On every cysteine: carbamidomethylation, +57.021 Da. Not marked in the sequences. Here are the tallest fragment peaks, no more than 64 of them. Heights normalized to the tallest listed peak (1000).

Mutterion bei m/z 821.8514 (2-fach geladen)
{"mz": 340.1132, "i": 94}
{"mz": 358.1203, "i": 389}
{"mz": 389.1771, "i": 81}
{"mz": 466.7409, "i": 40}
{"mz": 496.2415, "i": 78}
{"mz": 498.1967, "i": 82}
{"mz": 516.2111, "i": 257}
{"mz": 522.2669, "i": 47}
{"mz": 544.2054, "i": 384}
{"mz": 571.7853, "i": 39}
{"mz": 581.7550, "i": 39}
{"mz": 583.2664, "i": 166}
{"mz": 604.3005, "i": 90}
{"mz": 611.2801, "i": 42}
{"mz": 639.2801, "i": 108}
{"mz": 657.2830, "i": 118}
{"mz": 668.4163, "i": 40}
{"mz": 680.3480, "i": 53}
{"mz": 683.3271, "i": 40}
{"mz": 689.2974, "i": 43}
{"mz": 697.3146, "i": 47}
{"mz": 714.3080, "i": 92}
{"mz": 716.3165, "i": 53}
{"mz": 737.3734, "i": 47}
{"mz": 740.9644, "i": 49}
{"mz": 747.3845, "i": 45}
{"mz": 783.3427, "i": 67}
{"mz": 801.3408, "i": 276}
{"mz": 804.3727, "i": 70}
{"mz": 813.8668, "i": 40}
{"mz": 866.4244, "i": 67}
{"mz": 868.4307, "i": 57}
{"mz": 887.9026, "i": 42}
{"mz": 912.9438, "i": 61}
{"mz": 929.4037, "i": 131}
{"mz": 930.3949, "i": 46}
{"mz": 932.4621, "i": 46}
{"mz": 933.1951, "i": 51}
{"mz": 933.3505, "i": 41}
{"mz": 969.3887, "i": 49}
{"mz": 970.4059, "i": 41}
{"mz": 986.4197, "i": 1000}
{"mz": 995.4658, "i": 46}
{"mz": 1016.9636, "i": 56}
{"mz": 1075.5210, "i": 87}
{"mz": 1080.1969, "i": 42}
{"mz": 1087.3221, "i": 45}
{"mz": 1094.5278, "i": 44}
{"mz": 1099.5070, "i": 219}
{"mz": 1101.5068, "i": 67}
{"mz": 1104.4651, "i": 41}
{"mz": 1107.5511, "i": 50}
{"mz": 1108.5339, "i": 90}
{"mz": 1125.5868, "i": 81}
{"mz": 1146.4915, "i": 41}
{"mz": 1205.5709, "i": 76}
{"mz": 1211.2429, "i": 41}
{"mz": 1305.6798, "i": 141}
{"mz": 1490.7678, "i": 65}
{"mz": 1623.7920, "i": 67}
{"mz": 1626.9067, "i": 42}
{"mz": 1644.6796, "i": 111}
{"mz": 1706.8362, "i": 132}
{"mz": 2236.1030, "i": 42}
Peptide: (+26.02)-ESDWLGQSMFTCR
Estimated probability: 0.90
Other contenders: none found
Mods: an acetaldehyde adduct on the N-terminus
Error: -2.0 ppm
Cleavages seen: 7 of 12
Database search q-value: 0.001
Protein match: Immunoglobulin heavy constant mu (IGHM, P01871)
Location: 186-198
Order taken from the database: E1-D3, F10-R13
Annotation: 583.2664 (y4) | 801.3408 (y6) | 986.4197 (y8) | 1099.5070 (y9) | 358.1203 (b3) | 544.2054 (b4) | 657.2830 (b5) | 714.3080 (b6) | 929.4037 (b8) | 969.3887 (y8-NH3) | 340.1132 (b3-H2O) | 639.2801 (b5-H2O) | 516.2111 (a4)

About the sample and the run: The biological source of the sample is Homo sapiens. Protein digestion was performed with trypsin. Data were collected on timsTOF Pro. Peaks come from MaxQuant's processed lists, in which most multiply charged fragments are given as 1+.